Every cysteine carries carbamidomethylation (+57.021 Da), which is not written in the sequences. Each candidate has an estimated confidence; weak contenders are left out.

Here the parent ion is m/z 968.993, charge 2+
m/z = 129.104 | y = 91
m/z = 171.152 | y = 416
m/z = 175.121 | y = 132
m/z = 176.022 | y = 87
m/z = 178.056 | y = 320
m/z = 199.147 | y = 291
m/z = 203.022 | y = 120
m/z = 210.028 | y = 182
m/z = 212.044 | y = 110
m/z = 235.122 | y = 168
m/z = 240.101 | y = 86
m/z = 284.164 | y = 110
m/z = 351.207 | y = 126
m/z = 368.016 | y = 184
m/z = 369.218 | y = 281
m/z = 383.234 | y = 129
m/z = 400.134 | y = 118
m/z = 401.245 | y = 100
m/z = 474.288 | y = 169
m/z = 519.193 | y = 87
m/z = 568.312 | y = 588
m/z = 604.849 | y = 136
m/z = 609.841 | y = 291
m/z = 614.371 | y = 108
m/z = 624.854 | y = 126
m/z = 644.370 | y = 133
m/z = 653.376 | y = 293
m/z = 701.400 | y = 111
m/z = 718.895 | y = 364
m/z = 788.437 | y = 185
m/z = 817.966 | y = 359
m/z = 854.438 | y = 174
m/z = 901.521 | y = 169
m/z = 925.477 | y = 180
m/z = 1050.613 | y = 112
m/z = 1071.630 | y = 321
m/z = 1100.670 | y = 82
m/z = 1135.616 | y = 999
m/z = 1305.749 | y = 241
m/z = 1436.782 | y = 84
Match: [Acetyl]-ACGSVDPHGLLSSPLASAR
Confidence: strong
Alternatives: none
Formula: C81H133N25O28S
Theoretical neutral mass: 1935.9473 Da
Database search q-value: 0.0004
Protein: Serine protease 46 (Prss46, Q5M8S2)
Protein positions: 2-20
Observed mass: 1935.971 Da
Residues the ladder does not order: A1-D6, G9-L10, P14-A18
Annotated peaks: y(1) = 175.12, SPLA internal = 369.22, b(4)-H2O = 400.13, LLSS internal = 401.25, y(12)++ = 604.85, y(6) = 614.37, y(13)-H2O++ = 644.37, y(13)++ = 653.38, y(7) = 701.40, y(8) = 788.44, y(9) = 901.52, y(11) = 1071.63, y(13) = 1305.75

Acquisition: The biological source of the sample is Mus musculus. Sample details: material: testis lysate; treatment: immunoprecipitation with anti-SMG7. Cleavage enzyme: trypsin. Setup: LTQ Orbitrap Elite, HCD.